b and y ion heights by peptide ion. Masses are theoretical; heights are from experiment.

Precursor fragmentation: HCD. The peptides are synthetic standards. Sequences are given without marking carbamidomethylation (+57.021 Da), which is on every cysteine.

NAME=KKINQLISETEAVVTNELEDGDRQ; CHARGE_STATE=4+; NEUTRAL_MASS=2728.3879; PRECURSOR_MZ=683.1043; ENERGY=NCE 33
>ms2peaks
mz = 129.102; y = 4; ann = b2^2+
mz = 147.076; y = 7; ann = y1
mz = 238.117; y = 1; ann = y4^2+
mz = 257.197; y = 1; ann = b2
mz = 295.630; y = 2; ann = y5^2+
mz = 303.178; y = 16; ann = y2
mz = 306.695; y = 1; ann = b5^2+
mz = 360.151; y = 2; ann = y6^2+
mz = 363.237; y = 6; ann = b6^2+
mz = 370.281; y = 2; ann = b3
mz = 416.693; y = 5; ann = y7^2+
mz = 418.204; y = 6; ann = y3
mz = 419.779; y = 6; ann = b7^2+
mz = 428.910; y = 1; ann = b11^3+
mz = 452.589; y = 1; ann = b12^3+
mz = 463.295; y = 1; ann = b8^2+
mz = 475.226; y = 53; ann = y4
mz = 484.324; y = 1; ann = b4
mz = 485.612; y = 1; ann = b13^3+
mz = 518.635; y = 1; ann = b14^3+
mz = 527.816; y = 3; ann = b9^2+
mz = 538.236; y = 1; ann = y9^2+
mz = 552.317; y = 2; ann = b15^3+
mz = 578.340; y = 4; ann = b10^2+
mz = 588.760; y = 1; ann = y10^2+
mz = 590.253; y = 74; ann = y5
mz = 612.383; y = 4; ann = b5
mz = 633.346; y = 3; ann = b17^3+
mz = 642.862; y = 14; ann = b11^2+
mz = 678.380; y = 45; ann = b12^2+
mz = 719.295; y = 100; ann = y6
mz = 725.467; y = 10; ann = b6
mz = 727.914; y = 46; ann = b13^2+
mz = 777.448; y = 22; ann = b14^2+
mz = 827.972; y = 10; ann = b15^2+
mz = 832.380; y = 31; ann = y7
mz = 838.551; y = 10; ann = b7
mz = 884.994; y = 9; ann = b16^2+
mz = 925.583; y = 2; ann = b8
mz = 949.515; y = 18; ann = b17^2+
mz = 961.422; y = 6; ann = y8
mz = 1006.057; y = 1; ann = b18^2+
mz = 1054.625; y = 2; ann = b9
mz = 1075.465; y = 6; ann = y9
mz = 1155.673; y = 1; ann = b10
mz = 1176.513; y = 4; ann = y10
mz = 1275.581; y = 1; ann = y11
mz = 1284.716; y = 1; ann = b11
mz = 1355.753; y = 1; ann = b12
mz = 1454.821; y = 1; ann = b13
//

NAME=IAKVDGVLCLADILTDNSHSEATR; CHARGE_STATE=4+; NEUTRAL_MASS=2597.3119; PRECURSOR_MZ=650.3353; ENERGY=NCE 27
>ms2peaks
mz = 175.119; y = 5; ann = y1
mz = 185.128; y = 7; ann = b2
mz = 276.167; y = 2; ann = y2
mz = 313.223; y = 3; ann = b3
mz = 342.208; y = 4; ann = b7^2+
mz = 347.204; y = 4; ann = y3
mz = 398.750; y = 5; ann = b8^2+
mz = 412.292; y = 2; ann = b4
mz = 448.557; y = 2; ann = y12^3+
mz = 451.210; y = 5; ann = y8^2+
mz = 476.246; y = 3; ann = y4
mz = 478.765; y = 17; ann = b9^2+
mz = 508.723; y = 14; ann = y9^2+
mz = 527.319; y = 5; ann = b5
mz = 535.307; y = 5; ann = b10^2+
mz = 548.273; y = 2; ann = y15^3+
mz = 559.247; y = 68; ann = y10^2+
mz = 563.278; y = 10; ann = y5
mz = 570.826; y = 3; ann = b11^2+
mz = 584.340; y = 3; ann = b6
mz = 601.616; y = 10; ann = y16^3+
mz = 615.789; y = 96; ann = y11^2+
mz = 628.339; y = 19; ann = b12^2+
mz = 639.311; y = 4; ann = y17^3+
mz = 672.331; y = 36; ann = y12^2+
mz = 672.334; y = 36; ann = y18^3+
mz = 683.409; y = 36; ann = b7
mz = 684.881; y = 2; ann = b13^2+
mz = 700.337; y = 7; ann = y6
mz = 729.845; y = 90; ann = y13^2+
mz = 765.363; y = 100; ann = y14^2+
mz = 787.369; y = 5; ann = y7
mz = 796.493; y = 21; ann = b8
mz = 805.404; y = 4; ann = y22^3+
mz = 821.905; y = 37; ann = y15^2+
mz = 829.083; y = 4; ann = y23^3+
mz = 901.412; y = 5; ann = y8
mz = 901.921; y = 17; ann = y16^2+
mz = 956.523; y = 21; ann = b9
mz = 1016.439; y = 7; ann = y9
mz = 1069.607; y = 5; ann = b10
mz = 1117.487; y = 15; ann = y10
mz = 1230.571; y = 4; ann = y11
mz = 1255.672; y = 7; ann = b12
//

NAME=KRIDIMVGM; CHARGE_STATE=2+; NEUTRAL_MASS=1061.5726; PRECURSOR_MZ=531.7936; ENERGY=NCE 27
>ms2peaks
mz = 150.058; y = 46; ann = y1
mz = 207.080; y = 77; ann = y2
mz = 285.203; y = 2; ann = b2
mz = 306.148; y = 25; ann = y3
mz = 379.223; y = 31; ann = b6^2+
mz = 428.757; y = 59; ann = b7^2+
mz = 437.189; y = 5; ann = y4
mz = 457.268; y = 17; ann = b8^2+
mz = 513.314; y = 12; ann = b4
mz = 626.398; y = 22; ann = b5
mz = 757.439; y = 100; ann = b6
mz = 856.507; y = 90; ann = b7
mz = 913.529; y = 35; ann = b8
//

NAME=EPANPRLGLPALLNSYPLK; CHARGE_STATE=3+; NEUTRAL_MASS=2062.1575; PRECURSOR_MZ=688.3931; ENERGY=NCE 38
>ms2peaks
mz = 147.113; y = 27; ann = y1
mz = 227.103; y = 7; ann = b2
mz = 260.197; y = 13; ann = y2
mz = 298.140; y = 2; ann = b3
mz = 357.250; y = 100; ann = y3
mz = 520.313; y = 16; ann = y4
mz = 558.327; y = 6; ann = y10^2+
mz = 607.345; y = 12; ann = y5
mz = 721.388; y = 28; ann = y6
mz = 772.433; y = 2; ann = b15^2+
mz = 826.498; y = 8; ann = y15^2+
mz = 834.472; y = 30; ann = y7
mz = 883.520; y = 3; ann = y16^2+
mz = 919.038; y = 4; ann = y17^2+
mz = 947.556; y = 16; ann = y8
mz = 948.526; y = 14; ann = b9
mz = 1018.593; y = 13; ann = y9
mz = 1115.646; y = 11; ann = y10
mz = 1116.616; y = 12; ann = b11
//

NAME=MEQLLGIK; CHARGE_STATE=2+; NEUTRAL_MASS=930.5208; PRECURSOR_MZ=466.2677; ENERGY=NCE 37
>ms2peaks
mz = 147.113; y = 66; ann = y1
mz = 260.197; y = 21; ann = y2
mz = 261.090; y = 35; ann = b2
mz = 317.218; y = 100; ann = y3
mz = 389.149; y = 20; ann = b3
mz = 430.302; y = 83; ann = y4
mz = 502.233; y = 3; ann = b4
mz = 543.386; y = 45; ann = y5
mz = 671.445; y = 43; ann = y6
mz = 800.488; y = 63; ann = y7
//

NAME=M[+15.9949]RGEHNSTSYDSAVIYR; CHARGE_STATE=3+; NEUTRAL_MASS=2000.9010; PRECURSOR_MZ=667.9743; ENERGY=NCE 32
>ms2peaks
mz = 175.119; y = 26; ann = y1
mz = 304.144; y = 2; ann = b2
mz = 314.137; y = 44; ann = b5^2+
mz = 338.182; y = 16; ann = y2
mz = 361.165; y = 3; ann = b3
mz = 371.158; y = 100; ann = b6^2+
mz = 414.674; y = 56; ann = b7^2+
mz = 451.266; y = 27; ann = y3
mz = 465.198; y = 14; ann = b8^2+
mz = 490.208; y = 20; ann = b4
mz = 508.714; y = 12; ann = b9^2+
mz = 550.335; y = 29; ann = y4
mz = 590.246; y = 3; ann = b10^2+
mz = 621.372; y = 27; ann = y5
mz = 627.267; y = 40; ann = b5
mz = 647.759; y = 17; ann = b11^2+
mz = 691.276; y = 6; ann = b12^2+
mz = 708.404; y = 84; ann = y6
mz = 726.794; y = 3; ann = b13^2+
mz = 741.310; y = 9; ann = b6
mz = 776.328; y = 1; ann = b14^2+
mz = 821.379; y = 2; ann = y14^2+
mz = 823.431; y = 68; ann = y7
mz = 828.342; y = 3; ann = b7
mz = 929.389; y = 2; ann = b8
mz = 986.494; y = 45; ann = y8
mz = 1016.421; y = 2; ann = b9
mz = 1073.526; y = 57; ann = y9
mz = 1174.574; y = 25; ann = y10
mz = 1261.606; y = 14; ann = y11
mz = 1375.649; y = 2; ann = y12
//

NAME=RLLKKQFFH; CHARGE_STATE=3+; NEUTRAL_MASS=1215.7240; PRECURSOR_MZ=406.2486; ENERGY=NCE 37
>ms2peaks
mz = 156.077; y = 100; ann = y1
mz = 270.192; y = 9; ann = b2
mz = 303.145; y = 16; ann = y2
mz = 320.237; y = 2; ann = b5^2+
mz = 383.277; y = 14; ann = b3
mz = 450.214; y = 6; ann = y3
mz = 511.371; y = 16; ann = b4
mz = 639.466; y = 5; ann = b5
//